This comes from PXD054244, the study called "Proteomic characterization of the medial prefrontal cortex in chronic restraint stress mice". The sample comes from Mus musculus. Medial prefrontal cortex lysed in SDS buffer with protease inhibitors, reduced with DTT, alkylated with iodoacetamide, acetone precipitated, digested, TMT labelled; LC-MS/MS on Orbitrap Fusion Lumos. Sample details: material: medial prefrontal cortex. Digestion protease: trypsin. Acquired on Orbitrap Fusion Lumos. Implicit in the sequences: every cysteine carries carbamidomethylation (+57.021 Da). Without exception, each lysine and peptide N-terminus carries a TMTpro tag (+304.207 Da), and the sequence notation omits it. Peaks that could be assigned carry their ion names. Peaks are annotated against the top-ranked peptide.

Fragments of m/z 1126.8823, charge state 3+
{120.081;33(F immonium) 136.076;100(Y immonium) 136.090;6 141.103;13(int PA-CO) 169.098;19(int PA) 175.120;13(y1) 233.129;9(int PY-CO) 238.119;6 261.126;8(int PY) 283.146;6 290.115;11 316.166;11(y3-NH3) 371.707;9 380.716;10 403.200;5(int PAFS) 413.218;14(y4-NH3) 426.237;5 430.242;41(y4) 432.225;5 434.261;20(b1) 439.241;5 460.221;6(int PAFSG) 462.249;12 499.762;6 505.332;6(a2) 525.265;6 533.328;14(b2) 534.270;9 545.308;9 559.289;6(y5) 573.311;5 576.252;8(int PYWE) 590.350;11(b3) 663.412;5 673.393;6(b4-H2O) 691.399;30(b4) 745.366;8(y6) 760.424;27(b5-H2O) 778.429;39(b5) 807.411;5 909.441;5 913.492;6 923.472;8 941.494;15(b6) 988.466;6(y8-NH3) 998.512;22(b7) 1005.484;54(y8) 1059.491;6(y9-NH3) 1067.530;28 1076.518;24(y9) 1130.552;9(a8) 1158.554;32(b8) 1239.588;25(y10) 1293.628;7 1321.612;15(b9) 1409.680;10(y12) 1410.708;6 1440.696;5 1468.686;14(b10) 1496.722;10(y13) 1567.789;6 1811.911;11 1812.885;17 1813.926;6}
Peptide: EVGTSYGCYFVPAFSGLYAPYWEPSAR (0.99)
Error: +6.6 ppm
Intensity explained: 76%
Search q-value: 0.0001
Measured neutral mass: 3377.625 Da
Stretches of unproven order: V11-F14, G16-L17, P20-Y21, P24-A26